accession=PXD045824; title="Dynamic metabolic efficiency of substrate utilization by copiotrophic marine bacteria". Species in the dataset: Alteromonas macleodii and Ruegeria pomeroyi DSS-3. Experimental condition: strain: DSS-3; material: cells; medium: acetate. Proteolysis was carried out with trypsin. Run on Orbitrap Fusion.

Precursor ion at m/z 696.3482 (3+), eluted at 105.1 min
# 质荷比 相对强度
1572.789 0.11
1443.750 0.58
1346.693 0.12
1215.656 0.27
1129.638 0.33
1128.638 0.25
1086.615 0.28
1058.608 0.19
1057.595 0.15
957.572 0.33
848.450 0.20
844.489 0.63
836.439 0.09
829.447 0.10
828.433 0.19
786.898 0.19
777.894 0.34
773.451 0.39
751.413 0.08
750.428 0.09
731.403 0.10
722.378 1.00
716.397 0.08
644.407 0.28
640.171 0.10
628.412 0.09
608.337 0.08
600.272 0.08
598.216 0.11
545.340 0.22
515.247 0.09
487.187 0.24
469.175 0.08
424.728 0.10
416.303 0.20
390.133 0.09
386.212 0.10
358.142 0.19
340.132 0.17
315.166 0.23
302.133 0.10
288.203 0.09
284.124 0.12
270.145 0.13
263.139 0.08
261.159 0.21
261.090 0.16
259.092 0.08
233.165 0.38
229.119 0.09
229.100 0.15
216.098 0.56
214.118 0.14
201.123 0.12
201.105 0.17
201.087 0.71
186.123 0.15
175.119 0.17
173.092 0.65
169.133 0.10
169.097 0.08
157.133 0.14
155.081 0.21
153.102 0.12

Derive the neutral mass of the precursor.
Neutral mass = 3 × (m/z − 1.00728) = 2086.023 Da.

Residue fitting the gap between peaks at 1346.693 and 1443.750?
Taking the difference yields 97.057, in agreement with proline (P), residue mass 97.053.

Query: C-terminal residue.
Lysine [K].

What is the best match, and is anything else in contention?
AETNVEPMEELAEVELRK
Posterior probability: 99%

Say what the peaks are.
y4 545.340
y5 644.407
y6 773.451
y7 844.489
y8 957.572
y9 1086.615
y10 1215.656
y10 2+ 608.337
y11 1346.693
y12 1443.750
y12 2+ 722.378
y13 1572.789
y13 2+ 786.898
y14 2+ 836.439
b2 201.087
b3 302.133
b5 515.247
y13-H2O 2+ 777.894
b3-H2O 284.124
a2 173.092
int(NV-CO) 186.123
int(PM-CO) 201.105
int(VE-CO) 201.123
int(NV) 214.118
int(TN) 216.098
int(PM) 229.100
int(VE) 229.119
int(EE) 259.092
int(ME) 261.090
int(TNV) 315.166
int(EPM-H2O) 340.132
int(EPM) 358.142
int(MEE) 390.133
int(EPME) 487.187
int(PMEEL) 600.272

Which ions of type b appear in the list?
b2, b3 and b5.

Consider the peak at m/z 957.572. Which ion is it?
What appears at m/z 957.572 is y8, namely the last 8 residues (LAEVELRK), charge 1+.

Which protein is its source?
DUF465 domain-containing protein (SPO1089, Q5LUG5, Ruegeria pomeroyi), residues 46 to 63.